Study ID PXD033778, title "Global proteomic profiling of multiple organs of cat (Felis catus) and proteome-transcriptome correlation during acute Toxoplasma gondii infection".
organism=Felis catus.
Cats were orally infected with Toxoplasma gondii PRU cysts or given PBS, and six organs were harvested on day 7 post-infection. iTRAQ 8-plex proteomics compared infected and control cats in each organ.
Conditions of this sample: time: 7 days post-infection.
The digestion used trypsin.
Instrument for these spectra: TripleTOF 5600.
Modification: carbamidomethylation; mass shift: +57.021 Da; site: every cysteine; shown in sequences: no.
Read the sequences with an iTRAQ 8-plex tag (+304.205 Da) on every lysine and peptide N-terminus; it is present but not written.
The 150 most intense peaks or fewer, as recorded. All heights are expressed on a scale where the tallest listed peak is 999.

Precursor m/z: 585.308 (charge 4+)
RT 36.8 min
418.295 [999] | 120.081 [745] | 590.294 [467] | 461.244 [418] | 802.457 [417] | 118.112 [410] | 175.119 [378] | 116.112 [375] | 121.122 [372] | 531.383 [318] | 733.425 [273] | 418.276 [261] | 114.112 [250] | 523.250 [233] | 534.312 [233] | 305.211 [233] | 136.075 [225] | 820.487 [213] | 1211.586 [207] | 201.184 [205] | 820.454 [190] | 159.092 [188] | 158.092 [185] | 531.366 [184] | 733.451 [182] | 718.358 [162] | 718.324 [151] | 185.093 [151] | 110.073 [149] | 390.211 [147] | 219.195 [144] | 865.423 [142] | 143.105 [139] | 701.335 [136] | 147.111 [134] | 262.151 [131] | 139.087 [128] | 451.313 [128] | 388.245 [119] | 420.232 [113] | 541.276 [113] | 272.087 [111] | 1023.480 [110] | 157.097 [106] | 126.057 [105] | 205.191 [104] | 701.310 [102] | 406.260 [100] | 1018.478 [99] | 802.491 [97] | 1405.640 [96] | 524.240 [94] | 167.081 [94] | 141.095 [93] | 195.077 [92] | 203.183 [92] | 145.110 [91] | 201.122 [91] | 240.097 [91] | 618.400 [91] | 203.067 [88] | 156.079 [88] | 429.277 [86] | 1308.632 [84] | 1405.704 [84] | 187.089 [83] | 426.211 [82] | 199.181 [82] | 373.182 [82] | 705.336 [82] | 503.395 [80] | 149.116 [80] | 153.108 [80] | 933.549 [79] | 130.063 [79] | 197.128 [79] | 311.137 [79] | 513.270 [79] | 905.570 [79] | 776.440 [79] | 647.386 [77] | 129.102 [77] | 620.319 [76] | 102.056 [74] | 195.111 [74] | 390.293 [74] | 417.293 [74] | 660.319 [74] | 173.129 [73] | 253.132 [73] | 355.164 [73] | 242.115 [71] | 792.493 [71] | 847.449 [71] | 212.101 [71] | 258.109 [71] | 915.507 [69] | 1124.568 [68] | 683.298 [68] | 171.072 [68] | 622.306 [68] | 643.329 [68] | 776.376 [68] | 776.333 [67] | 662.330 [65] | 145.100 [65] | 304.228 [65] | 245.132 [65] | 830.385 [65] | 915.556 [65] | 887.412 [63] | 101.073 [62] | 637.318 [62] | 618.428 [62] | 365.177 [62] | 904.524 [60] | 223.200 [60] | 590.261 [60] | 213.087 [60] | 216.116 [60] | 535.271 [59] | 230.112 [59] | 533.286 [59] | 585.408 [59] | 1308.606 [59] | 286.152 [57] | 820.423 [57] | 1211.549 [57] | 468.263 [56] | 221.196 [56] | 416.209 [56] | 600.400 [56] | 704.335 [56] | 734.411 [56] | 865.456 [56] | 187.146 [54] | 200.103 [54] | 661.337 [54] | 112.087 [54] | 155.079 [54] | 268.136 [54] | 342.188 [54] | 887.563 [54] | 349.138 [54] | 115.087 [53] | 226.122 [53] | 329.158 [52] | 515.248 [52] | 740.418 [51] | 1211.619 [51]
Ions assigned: {"175.119": "y1", "262.151": "y2", "390.211": "y3", "461.244": "y4", "590.294": "y5", "718.358": "y6", "865.423": "y7", "1023.480": "y9", "1211.586": "y11", "1308.632": "y12", "418.295": "b1", "531.383": "b2", "733.451": "b4", "820.487": "b5", "933.549": "b6", "158.092": "y1-NH3", "373.182": "y3-NH3", "701.310": "y6-NH3", "600.400": "b3-H2O", "802.457": "b5-H2O", "915.556": "b6-H2O", "503.395": "a2", "905.570": "a6", "101.073": "Imm-Q", "102.056": "Imm-E", "112.087": "Imm-R-NH3", "114.112": "tag reporter", "116.112": "tag reporter", "118.112": "tag reporter", "121.122": "tag reporter"}
ID: LLSDSLPPSTGTFQEAQSR (confidence 99%)
Chemical formula: C94[13C]7H164N27[15N]O35; Calculated mass: 2337.2119 Da; Bond coverage: 15 of 18; Taxon: Felis catus; Residues the ladder does not order: S3-D4, S9-T10, G11-T12